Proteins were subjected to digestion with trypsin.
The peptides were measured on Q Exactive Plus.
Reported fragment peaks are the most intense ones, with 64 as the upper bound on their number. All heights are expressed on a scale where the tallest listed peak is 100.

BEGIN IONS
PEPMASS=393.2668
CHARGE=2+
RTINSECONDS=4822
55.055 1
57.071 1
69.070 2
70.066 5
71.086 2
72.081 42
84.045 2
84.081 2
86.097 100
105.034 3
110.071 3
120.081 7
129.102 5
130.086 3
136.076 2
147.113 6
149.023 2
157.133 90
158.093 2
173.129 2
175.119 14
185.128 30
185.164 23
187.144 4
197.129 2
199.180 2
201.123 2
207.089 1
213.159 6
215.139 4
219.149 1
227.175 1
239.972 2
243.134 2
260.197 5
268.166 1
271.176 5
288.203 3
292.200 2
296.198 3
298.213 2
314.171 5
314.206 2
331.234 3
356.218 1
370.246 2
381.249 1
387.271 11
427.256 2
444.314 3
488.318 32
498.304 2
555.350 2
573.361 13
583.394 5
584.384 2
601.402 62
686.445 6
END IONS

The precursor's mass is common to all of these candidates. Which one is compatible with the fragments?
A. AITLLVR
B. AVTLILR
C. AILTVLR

C fits best. In terms of matched b and y ions, the counts are 4 for A, 2 for B and 7 for C.

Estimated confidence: 0.99
Peak assignments: 72.081 [imm(V)] | 86.097 [imm(L/I)] | 157.133 [a2] | 158.093 [y1-NH3] | 173.129 [int(TV-CO)] | 175.119 [y1] | 185.128 [b2] | 185.164 [int(VL-CO)] | 187.144 [int(LT-CO)] | 197.129 [int(LT-H2O)] | 199.180 [int(IL-CO)] | 201.123 [int(TV)] | 213.159 [int(VL)] | 215.139 [int(LT)] | 227.175 [int(IL)] | 271.176 [y2-NH3] | 288.203 [y2] | 292.200 [y5-H2O++] | 296.198 [int(LTV-H2O)] | 298.213 [b3] | 314.206 [int(LTV)] | 370.246 [y3-NH3] | 381.249 [b4-H2O] | 387.271 [y3] | 488.318 [y4] | 583.394 [y5-H2O] | 601.402 [y5]